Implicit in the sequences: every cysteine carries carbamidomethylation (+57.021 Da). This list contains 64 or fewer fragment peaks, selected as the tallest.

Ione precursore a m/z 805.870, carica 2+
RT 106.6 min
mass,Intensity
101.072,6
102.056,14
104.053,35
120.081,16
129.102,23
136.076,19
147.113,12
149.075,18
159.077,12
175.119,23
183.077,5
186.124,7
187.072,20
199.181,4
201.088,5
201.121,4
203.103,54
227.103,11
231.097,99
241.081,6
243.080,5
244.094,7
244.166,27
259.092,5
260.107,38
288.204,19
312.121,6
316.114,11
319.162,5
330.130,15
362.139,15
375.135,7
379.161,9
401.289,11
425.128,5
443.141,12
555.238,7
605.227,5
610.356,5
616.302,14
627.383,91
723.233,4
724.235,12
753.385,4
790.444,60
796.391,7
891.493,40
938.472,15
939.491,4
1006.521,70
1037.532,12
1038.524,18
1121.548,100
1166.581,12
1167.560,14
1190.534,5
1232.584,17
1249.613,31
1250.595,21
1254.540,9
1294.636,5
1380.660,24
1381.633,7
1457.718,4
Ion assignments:
- y9+, 1121.548
- b2+, 231.097
- y5+, 627.383
- y8+, 1006.521
- y6+, 790.444
- a2+, 203.103
- y7+, 891.493
- int. MQ, 260.107
- Imm-M, 104.053
- y10+, 1249.613
- y11+, 1380.660
- y1+, 175.119
- y2+, 288.204
- Imm-Y, 136.076
- y10-NH3+, 1232.584
- b3+, 362.139
- y10-H2O++, 616.302
- Imm-E, 102.056
- int. PE, 227.103
- y3+, 401.289
- int. MQD, 375.135
- int. QD, 244.094
- Imm-Q, 101.072
- b5+, 605.227
- y5-NH3+, 610.356
Proposed peptide: TEMQDN(+0.98)TYPEILR (very strong, 99%)
Formula: C68H107N17O26S
Theoretical neutral mass: 1609.7294 Da
Matched intensity: 67%
Backbone bonds with an ion: 10 of 12
Source protein: ATP-dependent RNA helicase DHX15 (DHX15, O43143)
Position in protein: 492-504
Observed mass: 1609.725 Da
Order not shown by the fragments: T1-E2, P9-E10

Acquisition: Organism: Homo sapiens. Experimental condition: strain: MCF7; material: cell line. The peptides result from digestion with trypsin. Fragmentation was done with HCD.